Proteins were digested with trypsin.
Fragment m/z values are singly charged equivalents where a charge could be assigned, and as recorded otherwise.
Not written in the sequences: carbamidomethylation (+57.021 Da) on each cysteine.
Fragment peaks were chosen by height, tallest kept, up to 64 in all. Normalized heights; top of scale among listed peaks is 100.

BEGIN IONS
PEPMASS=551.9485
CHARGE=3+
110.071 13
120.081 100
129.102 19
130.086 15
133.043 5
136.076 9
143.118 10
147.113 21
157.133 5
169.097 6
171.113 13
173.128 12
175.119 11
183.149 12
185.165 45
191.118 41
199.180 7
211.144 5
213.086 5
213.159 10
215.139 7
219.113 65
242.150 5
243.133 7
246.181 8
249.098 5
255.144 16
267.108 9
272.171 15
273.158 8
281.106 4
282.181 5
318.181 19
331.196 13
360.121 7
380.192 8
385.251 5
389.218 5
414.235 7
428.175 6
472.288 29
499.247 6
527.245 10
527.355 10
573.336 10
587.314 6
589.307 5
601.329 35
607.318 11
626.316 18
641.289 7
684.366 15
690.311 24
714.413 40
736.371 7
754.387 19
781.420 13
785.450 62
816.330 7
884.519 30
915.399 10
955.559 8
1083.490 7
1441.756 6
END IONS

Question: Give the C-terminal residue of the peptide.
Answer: The residue is lysine (K).

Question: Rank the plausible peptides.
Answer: EHLLNFPLPDM[Oxidation]PSK - 99%

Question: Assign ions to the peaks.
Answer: 120.08: imm(F) | 690.31: y6 | 147.11: y1 | 129.10: y1-H2O | 754.39: b6 | 626.32: y6-CH4SO | 130.09: y1-NH3 | 331.20: y3 | 110.07: imm(H) | 607.32: b5 | 267.11: b2 | 380.19: b3 | 736.37: b6-H2O | 360.12: PDM[Oxidation] internal | 414.24: y4-CH4SO | 589.31: b5-H2O | 249.10: b2-H2O

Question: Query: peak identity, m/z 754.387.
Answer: The peak at m/z 754.387 belongs to b6, i.e. the first 6 residues (EHLLNF), charge 1+.